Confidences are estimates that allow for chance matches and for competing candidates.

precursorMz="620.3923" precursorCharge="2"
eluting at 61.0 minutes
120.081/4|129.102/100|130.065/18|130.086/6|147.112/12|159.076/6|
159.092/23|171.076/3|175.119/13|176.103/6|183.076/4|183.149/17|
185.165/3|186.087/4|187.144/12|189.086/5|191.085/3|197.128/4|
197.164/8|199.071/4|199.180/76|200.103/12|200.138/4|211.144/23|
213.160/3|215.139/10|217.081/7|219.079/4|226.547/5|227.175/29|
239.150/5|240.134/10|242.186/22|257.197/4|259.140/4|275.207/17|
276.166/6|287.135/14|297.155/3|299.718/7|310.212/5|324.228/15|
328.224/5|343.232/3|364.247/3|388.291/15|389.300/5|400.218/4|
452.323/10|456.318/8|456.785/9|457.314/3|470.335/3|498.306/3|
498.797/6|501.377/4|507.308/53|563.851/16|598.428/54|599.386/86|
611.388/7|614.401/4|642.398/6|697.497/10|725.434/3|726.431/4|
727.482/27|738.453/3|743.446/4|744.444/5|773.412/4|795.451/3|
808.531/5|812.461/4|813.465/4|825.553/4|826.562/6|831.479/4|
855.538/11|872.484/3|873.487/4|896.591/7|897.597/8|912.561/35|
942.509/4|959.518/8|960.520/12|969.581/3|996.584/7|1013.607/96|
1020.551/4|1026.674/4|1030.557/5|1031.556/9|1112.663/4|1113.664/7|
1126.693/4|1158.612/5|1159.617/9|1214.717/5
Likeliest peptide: LITGQKPLITR 99%
Modifications: none
Elemental formula: C56H102N16O15
Error: -0.8 ppm
Share of listed intensity explained: 52%
Backbone bonds with an ion: 9 of 10
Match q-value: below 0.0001
Source protein: Large ribosomal subunit protein uL5 (rplE, H9UD85)
Residues: 63-73
Species: Fervidobacterium pennivorans
Measured neutral mass: 1238.770 Da
Peptide ends: one end was not made by the enzyme
Marked peaks:
1013.607,y9
599.386,y5
199.180,a2
507.308,y9^2
912.561,y8
227.175,b2
727.482,y6
211.144,internal PL
183.149,internal PL-28
563.851,y10^2
324.228,internal PLI
287.135,internal TGQ
175.119,y1
187.144,internal IT-28
855.538,y7
215.139,internal IT
452.323,internal KPLI
456.785,y8^2
996.584,y9-17
611.388,precursor-18^2
498.797,y9-17^2
159.076,internal TG
276.166,y2
310.212,b3-18
328.224,b3
186.087,internal GQ
259.140,y2-17
1126.693,y10
400.218,internal ITGQ
197.128,internal IT-18
364.247,y6^2
738.453,b7
498.306,y9-18^2

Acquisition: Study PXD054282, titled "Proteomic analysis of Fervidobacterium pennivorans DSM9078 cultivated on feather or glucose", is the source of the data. This sample is of Fervidobacterium pennivorans DSM 9078 origin. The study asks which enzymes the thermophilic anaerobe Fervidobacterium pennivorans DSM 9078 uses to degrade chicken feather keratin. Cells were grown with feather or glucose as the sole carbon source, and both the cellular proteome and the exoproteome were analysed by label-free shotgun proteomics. Digestion was done with trypsin. Instrument: Orbitrap Exploris 480.